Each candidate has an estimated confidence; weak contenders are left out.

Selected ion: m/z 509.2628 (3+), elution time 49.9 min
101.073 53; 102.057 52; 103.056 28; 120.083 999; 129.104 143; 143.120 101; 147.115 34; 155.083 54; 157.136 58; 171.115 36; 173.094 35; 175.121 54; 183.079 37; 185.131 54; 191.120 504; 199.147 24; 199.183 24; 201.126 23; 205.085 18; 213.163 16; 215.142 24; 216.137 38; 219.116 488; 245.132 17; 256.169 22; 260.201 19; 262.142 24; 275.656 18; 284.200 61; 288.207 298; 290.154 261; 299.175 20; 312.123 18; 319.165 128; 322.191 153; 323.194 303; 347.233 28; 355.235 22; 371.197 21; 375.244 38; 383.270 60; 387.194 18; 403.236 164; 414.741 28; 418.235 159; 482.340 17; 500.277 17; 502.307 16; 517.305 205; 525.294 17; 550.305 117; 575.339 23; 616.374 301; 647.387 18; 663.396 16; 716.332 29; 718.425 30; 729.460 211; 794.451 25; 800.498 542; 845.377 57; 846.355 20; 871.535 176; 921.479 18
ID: EAEFKEELFN(deam)LR
Certainty: 99%
Modifications: deamidation on N10; Chemical formula: C69H104N16O23; Calculated mass: 1524.7460 Da; Explained intensity: 30%; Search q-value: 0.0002
Fragment assignments:
m/z 102.057: a1
m/z 120.083: immonium F
m/z 173.094: a2
m/z 175.121: y1
m/z 183.079: b2-H2O
m/z 275.656: y4 2+
m/z 288.207: y2
m/z 312.123: b3-H2O
m/z 387.194: internal KEE
m/z 403.236: y3
m/z 500.277: internal KEEL
m/z 525.294: y8 2+
m/z 550.305: y4
m/z 663.396: y5
m/z 716.332: b6-H2O
m/z 845.377: b7-H2O
m/z 846.355: b7-NH3
m/z 921.479: y7

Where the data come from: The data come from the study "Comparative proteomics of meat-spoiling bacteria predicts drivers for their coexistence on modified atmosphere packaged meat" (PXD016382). Recorded for this sample: material: bacterial cells; medium: meat simulation medium; time: exponential growth phase. Cleaved with trypsin. Recorded with HCD fragmentation (instrument: Q Exactive HF-X).